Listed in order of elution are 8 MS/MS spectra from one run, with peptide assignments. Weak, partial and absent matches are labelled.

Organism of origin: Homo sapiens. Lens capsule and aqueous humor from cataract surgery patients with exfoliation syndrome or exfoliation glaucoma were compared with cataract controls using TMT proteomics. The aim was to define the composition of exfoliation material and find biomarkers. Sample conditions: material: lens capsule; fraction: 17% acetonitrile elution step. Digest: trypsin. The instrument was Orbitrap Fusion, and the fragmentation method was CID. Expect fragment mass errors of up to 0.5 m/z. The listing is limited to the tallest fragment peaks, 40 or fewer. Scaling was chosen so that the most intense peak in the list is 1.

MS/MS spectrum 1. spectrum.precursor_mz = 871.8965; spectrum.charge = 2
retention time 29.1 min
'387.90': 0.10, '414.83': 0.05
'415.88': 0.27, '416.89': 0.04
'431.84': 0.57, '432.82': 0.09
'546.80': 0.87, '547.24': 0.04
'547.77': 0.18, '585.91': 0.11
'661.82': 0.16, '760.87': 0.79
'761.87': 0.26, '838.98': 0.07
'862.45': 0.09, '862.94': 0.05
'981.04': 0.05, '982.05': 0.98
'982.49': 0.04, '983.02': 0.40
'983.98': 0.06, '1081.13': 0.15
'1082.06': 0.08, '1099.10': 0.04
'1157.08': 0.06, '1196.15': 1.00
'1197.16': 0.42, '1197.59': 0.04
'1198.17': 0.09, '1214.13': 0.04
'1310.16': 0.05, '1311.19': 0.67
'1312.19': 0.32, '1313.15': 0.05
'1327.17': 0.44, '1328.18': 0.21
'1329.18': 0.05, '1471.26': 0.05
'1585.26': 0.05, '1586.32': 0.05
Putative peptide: (tmt)-GEP(ox)GPP(ox)ADVDDC(cam)PR
Confidence: very low, 35%
Alternatives: (tmt)-GEP(ox)GP(ox)PADVDDC(cam)PR [very low, 35%]; other [very low, 30%]
Peak assignments for the leading candidate: 387.90 -> a2, 414.83 -> y3-NH3, 415.88 -> b2, 416.89 -> b2 M+1, 431.84 -> y3, 432.82 -> y3 M+1, 546.80 -> y4, 585.91 -> b4, 661.82 -> y5, 760.87 -> y6, 761.87 -> y6 M+1, 838.98 -> a7, 862.45 -> prec-H2O^2, 982.05 -> b8, 1081.13 -> b9, 1082.06 -> b9 M+1, 1157.08 -> y10, 1196.15 -> b10, 1197.16 -> b10 M+1, 1214.13 -> y11, 1310.16 -> y12-NH3, 1311.19 -> b11, 1312.19 -> b11 M+1, 1327.17 -> y12, 1328.18 -> y12 M+1, 1471.26 -> b12

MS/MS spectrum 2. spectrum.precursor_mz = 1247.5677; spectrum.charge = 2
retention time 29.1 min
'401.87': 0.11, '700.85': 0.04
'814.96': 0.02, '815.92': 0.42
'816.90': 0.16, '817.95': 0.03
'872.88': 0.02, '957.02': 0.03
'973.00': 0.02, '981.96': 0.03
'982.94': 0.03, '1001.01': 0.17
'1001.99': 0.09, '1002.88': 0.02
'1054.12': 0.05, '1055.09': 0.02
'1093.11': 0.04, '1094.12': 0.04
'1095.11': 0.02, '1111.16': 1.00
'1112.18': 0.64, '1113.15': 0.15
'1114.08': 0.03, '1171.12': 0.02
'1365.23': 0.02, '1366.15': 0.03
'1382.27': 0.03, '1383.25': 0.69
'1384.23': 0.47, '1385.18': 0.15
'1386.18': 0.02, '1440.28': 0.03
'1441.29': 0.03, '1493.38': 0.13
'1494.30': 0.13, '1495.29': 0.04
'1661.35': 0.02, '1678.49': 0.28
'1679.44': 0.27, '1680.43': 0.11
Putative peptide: (tmt)-GDP(ox)GEDGQP(ox)GPDGPP(ox)GPAGTTGQR
Confidence: very low, 30%
Alternatives: other [moderate, 70%]
Peak assignments: 401.87 -> b2, 700.85 -> b5, 815.92 -> b6, 816.90 -> b6 M+1, 872.88 -> b7, 957.02 -> y10, 973.00 -> a8, 1001.01 -> b8, 1001.99 -> b8 M+1, 1054.12 -> y11, 1055.09 -> y11 M+1, 1093.11 -> y12-H2O, 1094.12 -> y12-NH3, 1095.11 -> y12-NH3 M+1, 1111.16 -> y12, 1112.18 -> y12 M+1, 1171.12 -> b10, 1365.23 -> b12-H2O, 1366.15 -> b12-NH3, 1383.25 -> b12, 1384.23 -> b12 M+1, 1440.28 -> b13, 1441.29 -> b13 M+1, 1493.38 -> y16, 1494.30 -> y16 M+1, 1661.35 -> y18-NH3, 1678.49 -> y18, 1679.44 -> y18 M+1

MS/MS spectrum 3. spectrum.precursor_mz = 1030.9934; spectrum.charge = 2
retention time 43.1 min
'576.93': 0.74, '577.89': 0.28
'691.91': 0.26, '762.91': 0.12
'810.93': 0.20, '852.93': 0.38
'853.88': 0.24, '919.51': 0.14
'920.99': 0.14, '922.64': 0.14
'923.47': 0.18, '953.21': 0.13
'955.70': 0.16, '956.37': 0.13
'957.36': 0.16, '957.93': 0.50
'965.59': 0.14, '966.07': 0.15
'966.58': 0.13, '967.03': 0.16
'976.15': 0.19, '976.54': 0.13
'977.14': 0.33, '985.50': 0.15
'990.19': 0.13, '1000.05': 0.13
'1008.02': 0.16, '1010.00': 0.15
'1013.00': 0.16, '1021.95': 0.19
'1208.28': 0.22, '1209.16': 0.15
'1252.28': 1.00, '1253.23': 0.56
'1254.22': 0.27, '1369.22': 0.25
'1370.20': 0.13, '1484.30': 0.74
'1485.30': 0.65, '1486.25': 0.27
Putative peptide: no peptide assigned

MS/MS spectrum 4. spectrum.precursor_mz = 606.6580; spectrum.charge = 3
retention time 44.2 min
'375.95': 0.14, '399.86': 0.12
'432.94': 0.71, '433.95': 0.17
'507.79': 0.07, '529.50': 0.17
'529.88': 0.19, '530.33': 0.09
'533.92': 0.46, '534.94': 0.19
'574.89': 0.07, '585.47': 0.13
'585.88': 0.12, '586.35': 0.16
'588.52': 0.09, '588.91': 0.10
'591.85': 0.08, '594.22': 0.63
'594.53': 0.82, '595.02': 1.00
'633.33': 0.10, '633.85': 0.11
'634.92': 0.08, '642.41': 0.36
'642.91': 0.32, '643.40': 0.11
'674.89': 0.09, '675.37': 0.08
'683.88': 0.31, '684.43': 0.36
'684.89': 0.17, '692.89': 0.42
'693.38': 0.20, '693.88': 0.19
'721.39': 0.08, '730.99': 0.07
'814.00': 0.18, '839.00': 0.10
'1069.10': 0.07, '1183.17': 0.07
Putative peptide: VLHFDQVTENTTGK(tmt)
Confidence: low, 50%
Alternatives: other [low, 50%]
Peak assignments: 375.95 -> y1, 432.94 -> y2, 433.95 -> y2 M+1, 533.92 -> y3, 591.85 -> b10^2, 642.41 -> b11^2, 692.89 -> b12^2, 721.39 -> b13^2, 730.99 -> y5-H2O, 839.00 -> b7, 1069.10 -> b9, 1183.17 -> b10

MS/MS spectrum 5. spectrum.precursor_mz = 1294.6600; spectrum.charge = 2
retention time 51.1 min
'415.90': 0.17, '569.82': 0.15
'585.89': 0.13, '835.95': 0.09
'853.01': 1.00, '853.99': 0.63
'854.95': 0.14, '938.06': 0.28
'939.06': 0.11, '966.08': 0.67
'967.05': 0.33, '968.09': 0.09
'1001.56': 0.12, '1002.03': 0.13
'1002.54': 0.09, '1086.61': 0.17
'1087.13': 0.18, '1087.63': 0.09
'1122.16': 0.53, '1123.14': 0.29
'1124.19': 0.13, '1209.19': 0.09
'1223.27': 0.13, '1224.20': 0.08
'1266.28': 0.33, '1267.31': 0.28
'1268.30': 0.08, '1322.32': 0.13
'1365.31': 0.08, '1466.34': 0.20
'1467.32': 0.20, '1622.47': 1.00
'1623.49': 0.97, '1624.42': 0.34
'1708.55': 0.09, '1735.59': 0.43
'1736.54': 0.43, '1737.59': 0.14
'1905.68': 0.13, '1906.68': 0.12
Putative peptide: (tmt)-GEP(ox)GPP(ox)GLP(ox)GSVGSP(ox)GVP(ox)GIGPP(ox)GAR
Confidence: very low, 30%
Alternatives: other [moderate, 70%]
Peak assignments: 415.90 -> y4 or b2, 569.82 -> y6, 585.89 -> b4, 835.95 -> y9-NH3 or b7-NH3, 853.01 -> y9 or b7, 938.06 -> a8, 966.08 -> b8, 967.05 -> b8 M+1, 1002.03 -> y22^2, 1087.13 -> y24^2, 1122.16 -> y12, 1123.14 -> y12 M+1, 1209.19 -> y13, 1223.27 -> b11, 1224.20 -> b11 M+1, 1266.28 -> y14, 1267.31 -> y14 M+1, 1322.32 -> b12, 1365.31 -> y15, 1466.34 -> b14, 1467.32 -> b14 M+1, 1622.47 -> y18, 1623.49 -> y18 M+1, 1735.59 -> y19, 1736.54 -> y19 M+1, 1905.68 -> y21 or b19

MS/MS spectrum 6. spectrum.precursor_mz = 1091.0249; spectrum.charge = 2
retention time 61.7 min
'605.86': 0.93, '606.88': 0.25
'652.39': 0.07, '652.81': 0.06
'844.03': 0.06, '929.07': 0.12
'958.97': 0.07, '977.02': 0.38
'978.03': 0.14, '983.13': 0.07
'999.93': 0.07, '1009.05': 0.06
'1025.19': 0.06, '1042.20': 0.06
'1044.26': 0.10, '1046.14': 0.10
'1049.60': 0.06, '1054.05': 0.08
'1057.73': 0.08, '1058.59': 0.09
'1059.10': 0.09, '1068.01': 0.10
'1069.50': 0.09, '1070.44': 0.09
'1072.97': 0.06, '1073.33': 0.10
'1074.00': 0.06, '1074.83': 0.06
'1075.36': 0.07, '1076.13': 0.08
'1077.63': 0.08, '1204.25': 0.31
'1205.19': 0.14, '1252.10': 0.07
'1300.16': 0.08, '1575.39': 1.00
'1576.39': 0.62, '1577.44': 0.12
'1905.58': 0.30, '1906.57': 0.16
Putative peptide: (tmt)-GFGDPLIC(cam)DNQVSTGDTR
Confidence: very low, 30%
Alternatives: other [moderate, 70%]
Peak assignments: 605.86 -> b4, 606.88 -> b4 M+1, 929.07 -> b7, 958.97 -> y9-H2O, 977.02 -> y9, 978.03 -> y9 M+1, 1074.00 -> y10-H2O, 1204.25 -> b9, 1205.19 -> b9 M+1, 1252.10 -> y11, 1300.16 -> b10-H2O, 1575.39 -> y14, 1576.39 -> y14 M+1, 1905.58 -> b16, 1906.57 -> b16 M+1

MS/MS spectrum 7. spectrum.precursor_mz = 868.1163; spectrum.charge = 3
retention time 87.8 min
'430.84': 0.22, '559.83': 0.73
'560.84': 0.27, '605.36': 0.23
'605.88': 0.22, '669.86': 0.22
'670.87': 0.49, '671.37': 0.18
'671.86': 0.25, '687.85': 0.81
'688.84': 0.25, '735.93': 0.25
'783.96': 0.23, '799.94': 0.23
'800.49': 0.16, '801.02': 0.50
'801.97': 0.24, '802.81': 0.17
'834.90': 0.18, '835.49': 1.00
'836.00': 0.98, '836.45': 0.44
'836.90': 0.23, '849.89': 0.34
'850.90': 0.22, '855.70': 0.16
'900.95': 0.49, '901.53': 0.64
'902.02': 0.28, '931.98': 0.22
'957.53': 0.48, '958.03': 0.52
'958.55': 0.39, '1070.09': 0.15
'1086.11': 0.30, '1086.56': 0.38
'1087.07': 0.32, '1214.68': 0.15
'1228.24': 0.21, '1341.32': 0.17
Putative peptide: (tmt)-AQQLLAN(deam)STALEEAMLQEQQR
Confidence: low, 50%
Alternatives: (tmt)-AQQ(deam)LLANSTALEEAMLQEQQR [very low, 20%]; (tmt)-AQ(deam)QLLANSTALEEAMLQEQQR [very low, 20%]; other [very low, 10%]
Protein: Laminin subunit alpha-5 (LAMA5, O15230)
Peak assignments for the leading candidate: 605.88 -> b10-H2O^2, 671.37 -> b11^2 or y5-NH3, 687.85 -> y11^2, 735.93 -> b12^2, 800.49 -> b13^2, 836.00 -> b14^2, 901.53 -> b15^2, 958.03 -> b16^2, 1086.56 -> b18^2, 1214.68 -> b20^2

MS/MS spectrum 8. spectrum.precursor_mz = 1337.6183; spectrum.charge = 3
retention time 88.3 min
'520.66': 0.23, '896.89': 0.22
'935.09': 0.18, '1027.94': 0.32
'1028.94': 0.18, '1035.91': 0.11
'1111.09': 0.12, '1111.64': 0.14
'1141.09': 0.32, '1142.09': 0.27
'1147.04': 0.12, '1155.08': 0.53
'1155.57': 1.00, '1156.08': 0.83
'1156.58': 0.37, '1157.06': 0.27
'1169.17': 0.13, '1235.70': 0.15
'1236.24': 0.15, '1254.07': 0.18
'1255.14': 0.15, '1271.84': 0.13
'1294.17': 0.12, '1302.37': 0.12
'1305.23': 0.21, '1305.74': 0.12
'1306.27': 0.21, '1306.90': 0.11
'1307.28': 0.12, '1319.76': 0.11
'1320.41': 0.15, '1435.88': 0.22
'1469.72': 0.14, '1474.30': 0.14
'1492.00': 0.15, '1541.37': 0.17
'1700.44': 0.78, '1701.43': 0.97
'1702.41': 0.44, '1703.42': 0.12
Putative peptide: (tmt)-DTVNLYTSSGC(cam)LC(cam)PPLNVNEEYIIMGYEDEER as its M+1 isotope
Confidence: low, 60%
Alternatives: other [low, 40%]
Peak assignments: 896.89 -> y7, 935.09 -> b6, 1027.94 -> y8, 1028.94 -> y8 M+1, 1111.09 -> b18^2, 1141.09 -> y9, 1142.09 -> y9 M+1, 1155.57 -> y19^2, 1235.70 -> y20^2, 1236.24 -> y10-H2O, 1492.00 -> b24^2, 1700.44 -> b13, 1701.43 -> b13 M+1